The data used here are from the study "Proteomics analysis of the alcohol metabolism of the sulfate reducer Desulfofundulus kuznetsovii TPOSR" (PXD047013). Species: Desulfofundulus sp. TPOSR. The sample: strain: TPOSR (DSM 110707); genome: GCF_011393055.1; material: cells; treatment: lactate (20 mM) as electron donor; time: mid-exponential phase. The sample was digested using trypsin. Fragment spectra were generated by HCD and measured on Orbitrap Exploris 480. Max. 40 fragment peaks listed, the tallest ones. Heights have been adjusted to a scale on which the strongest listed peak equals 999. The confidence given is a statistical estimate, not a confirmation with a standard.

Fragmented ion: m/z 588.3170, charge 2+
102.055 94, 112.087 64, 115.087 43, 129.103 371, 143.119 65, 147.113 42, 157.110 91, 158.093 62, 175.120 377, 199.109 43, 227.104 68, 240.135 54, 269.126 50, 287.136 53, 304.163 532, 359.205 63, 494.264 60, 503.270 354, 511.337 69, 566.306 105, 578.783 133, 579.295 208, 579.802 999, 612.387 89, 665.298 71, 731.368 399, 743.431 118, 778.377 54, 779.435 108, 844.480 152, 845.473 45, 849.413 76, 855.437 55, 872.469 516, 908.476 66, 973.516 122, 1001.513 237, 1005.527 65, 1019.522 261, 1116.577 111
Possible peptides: {"RGIAITMEER": 0.99}
Elemental formula: C48H86N16O16S | Monoisotopic mass: 1174.6128 Da | Bonds covered: 8 of 9 | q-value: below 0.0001 | Protein: RsbT co-antagonist protein RsbR (SAMN02745219_01309, A0A1M6EWU7) | Location: 214-223
What each peak is: {"175.120": "y1", "304.163": "y2", "665.298": "y5", "778.377": "y6", "849.413": "y7", "1019.522": "y9", "511.337": "b5", "612.387": "b6", "743.431": "b7", "872.469": "b8", "1001.513": "b9", "157.110": "y1-H2O", "158.093": "y1-NH3", "287.136": "y2-NH3", "855.437": "b8-NH3", "844.480": "a8", "973.516": "a9", "579.802": "precursor-NH3++", "102.055": "imm. E", "112.087": "imm. R-NH3"}